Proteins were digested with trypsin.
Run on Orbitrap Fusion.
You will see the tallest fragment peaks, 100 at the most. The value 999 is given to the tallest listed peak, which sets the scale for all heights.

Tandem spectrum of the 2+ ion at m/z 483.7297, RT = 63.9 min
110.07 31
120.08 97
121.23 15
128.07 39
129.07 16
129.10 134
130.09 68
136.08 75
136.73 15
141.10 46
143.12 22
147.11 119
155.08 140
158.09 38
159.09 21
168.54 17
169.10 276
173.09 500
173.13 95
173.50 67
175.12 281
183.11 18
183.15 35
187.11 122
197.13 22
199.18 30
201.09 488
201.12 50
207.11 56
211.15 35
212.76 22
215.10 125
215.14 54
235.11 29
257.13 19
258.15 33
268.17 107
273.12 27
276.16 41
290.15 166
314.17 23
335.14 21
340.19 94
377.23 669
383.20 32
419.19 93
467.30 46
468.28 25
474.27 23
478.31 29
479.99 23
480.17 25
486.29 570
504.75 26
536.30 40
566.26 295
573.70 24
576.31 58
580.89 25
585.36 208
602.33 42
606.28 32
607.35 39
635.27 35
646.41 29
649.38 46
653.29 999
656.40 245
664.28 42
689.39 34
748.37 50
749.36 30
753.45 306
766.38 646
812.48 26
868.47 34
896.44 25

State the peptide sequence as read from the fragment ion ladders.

The precursor sits at m/z 483.7297 with charge 2+, so the neutral mass is 965.445 Da.

Start at 19.018 (water plus a proton) and follow the y series from the C-terminus:
y1 175.12: +156.10 = R
y2 290.15: +115.03 = D
y3 419.19: +129.04 = E
y4 566.26: +147.07 = F
y5 653.29: +87.03 = S
y6 766.38: +113.09 = L/I
Remainder from the last y ion to MH+: 200.07 = a gap consistent with A + E

b series, N-terminal residue first, counted from a proton (1.007):
b2 201.09: +200.08 = a gap consistent with A + E
b3 314.17: +113.08 = L/I

The steps fix <gap 200.08>LSFEDR, where a mass stands for residues that they leave open. I and L are not distinguished.

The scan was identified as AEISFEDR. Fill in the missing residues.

AE accounts for the 200.08 gap (calc. 200.080).
Calculated mass 965.445 Da; observed 965.445 Da.

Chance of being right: 99%
Assigned peaks: 120.08: immonium F, 158.09: y1-NH3+, 173.09: a2+, 173.13: int. IS-CO, 175.12: y1+, 183.11: int. IS-H2O, 201.09: b2+, 201.12: int. IS, 207.11: int. SF-CO, 235.11: int. SF, 273.12: y2-NH3+, 290.15: y2+, 314.17: b3+, 383.20: b4-H2O+, 419.19: y3+, 566.26: y4+, 635.27: y5-H2O+, 653.29: y5+, 748.37: y6-H2O+, 766.38: y6+